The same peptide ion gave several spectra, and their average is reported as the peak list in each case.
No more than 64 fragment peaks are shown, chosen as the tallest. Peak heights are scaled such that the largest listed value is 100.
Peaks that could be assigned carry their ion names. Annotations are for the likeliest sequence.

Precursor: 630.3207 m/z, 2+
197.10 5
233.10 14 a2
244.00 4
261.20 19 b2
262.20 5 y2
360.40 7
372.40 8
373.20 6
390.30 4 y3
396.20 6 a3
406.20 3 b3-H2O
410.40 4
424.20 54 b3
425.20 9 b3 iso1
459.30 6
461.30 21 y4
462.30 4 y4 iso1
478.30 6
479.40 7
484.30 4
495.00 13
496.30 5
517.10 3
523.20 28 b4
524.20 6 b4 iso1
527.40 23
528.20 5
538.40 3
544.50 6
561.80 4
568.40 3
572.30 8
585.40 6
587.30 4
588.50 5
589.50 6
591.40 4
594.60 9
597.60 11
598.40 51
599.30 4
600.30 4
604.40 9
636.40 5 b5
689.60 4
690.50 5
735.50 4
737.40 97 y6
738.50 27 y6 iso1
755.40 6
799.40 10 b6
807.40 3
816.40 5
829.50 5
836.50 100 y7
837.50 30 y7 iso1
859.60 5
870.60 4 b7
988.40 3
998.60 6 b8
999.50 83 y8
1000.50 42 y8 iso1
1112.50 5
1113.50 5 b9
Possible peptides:
1) M[+15.9949]LYVIYAQDK: 99%
Formula: C58H90N12O17S; Monoisotopic mass: 1258.6268 Da; Intensity explained: 67%; Cleavages seen: 8 of 9; Protein match: Protein YciI (yciI, P0AB55); Location: 1-10; Taxon: Escherichia coli; Stretches of unproven order: M1-L2

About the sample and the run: Sampled organism(s): Escherichia coli. Fragmentation technique: CID. Low-resolution MS/MS; allow 0.5 m/z on fragment masses.